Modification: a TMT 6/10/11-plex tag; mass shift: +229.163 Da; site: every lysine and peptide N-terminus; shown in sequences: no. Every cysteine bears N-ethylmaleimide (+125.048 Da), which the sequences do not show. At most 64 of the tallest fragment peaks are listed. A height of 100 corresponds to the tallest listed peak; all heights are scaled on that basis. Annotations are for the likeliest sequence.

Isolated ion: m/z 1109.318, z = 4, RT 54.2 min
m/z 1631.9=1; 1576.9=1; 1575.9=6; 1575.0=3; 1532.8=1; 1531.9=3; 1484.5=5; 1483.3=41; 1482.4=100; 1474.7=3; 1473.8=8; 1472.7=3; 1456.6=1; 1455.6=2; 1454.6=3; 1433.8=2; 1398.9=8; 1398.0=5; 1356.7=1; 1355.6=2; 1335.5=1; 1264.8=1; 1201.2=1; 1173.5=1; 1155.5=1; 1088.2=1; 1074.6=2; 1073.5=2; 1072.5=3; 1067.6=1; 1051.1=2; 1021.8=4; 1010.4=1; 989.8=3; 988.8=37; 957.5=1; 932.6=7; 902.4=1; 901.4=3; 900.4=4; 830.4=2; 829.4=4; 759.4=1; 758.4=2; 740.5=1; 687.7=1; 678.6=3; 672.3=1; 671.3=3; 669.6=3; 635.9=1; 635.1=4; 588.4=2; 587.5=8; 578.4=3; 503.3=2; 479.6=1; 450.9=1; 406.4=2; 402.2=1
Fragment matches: 1575.0: y24++; 402.2: b2; 503.3: b3; 671.3: b5; 829.4: b7; 900.4: b8; 957.5: b9; 1072.5: b10; 1472.7: b14; 1355.6: b13-H2O; 672.3: b5 13C; 830.4: b7 13C; 901.4: b8 13C; 1073.5: b10 13C; 1356.7: b13-H2O 13C
Likeliest peptide: GDTPASAAGDTLSVPAPAVQHEDTIKTECPNTNEGK, fairly confident, 90%
Theoretical neutral mass: 4433.2265 Da | Explained intensity: 11% | Measured neutral mass: 4433.243 Da

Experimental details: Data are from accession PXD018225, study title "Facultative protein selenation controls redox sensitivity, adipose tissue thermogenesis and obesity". The biological source of the sample is Mus musculus. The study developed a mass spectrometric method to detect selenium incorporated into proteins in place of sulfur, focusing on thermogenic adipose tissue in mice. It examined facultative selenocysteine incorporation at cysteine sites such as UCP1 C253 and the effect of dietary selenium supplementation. Digested with trypsin. MS/MS on LTQ Orbitrap Velos, fragmentation by CID. Fragment m/z values are accurate only to about 0.5.